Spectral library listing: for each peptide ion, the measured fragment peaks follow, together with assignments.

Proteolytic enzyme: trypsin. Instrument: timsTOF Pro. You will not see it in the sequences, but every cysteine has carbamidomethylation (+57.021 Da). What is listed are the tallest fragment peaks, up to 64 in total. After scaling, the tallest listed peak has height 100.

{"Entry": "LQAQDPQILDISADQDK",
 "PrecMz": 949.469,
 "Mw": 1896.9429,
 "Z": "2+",
 "peak_list": {"556.267": [100, "b5"], "663.282": [86, "y6"], "894.461": [67, "b8"], "891.394": [52, "y8"], "776.363": [46, "y7"], "1342.669": [44, "y12"], "1005.476": 44, "829.405": 38, "671.845": [32, "y12++"], "758.352": [27, "y7-H2O"], "941.450": [27, "parent-NH3++ 13C"], "757.356": 23, "820.382": [22, "y15-NH3++"], "893.402": 22, "1236.648": 20, "940.948": [19, "parent-NH3++"], "892.918": [19, "y16++"], "781.367": [18, "b7"], "313.182": [18, "b3"], "505.220": [17, "y4"], "947.790": 17, "1007.543": 17, "556.244": 17, "441.243": [16, "b4"], "932.963": 16, "668.332": 14, "770.835": 14, "1004.479": [13, "y9"], "1122.567": [13, "b10"], "653.321": [13, "b6"], "579.257": 13, "753.370": 12, "1119.567": 12, "885.417": 12, "538.314": 12, "955.313": 11, "850.897": 11, "1100.492": 11, "829.893": 11, "535.191": 11, "729.366": [10, "y13++"], "550.274": [10, "y10-H2O++"], "1585.760": [10, "y14"], "830.748": 10, "849.887": 10, "743.351": 10, "729.848": 10, "410.200": 10, "932.939": 10, "615.293": 10, "890.498": 10, "308.134": 9, "556.293": 9, "523.250": 9, "1288.590": 9, "1007.561": [9, "b9"], "341.177": 9, "618.281": 9, "506.208": 9, "927.917": 9, "497.265": 9, "850.878": 9, "1140.447": 9, "1322.672": [9, "b12"]}}
How sure: 99%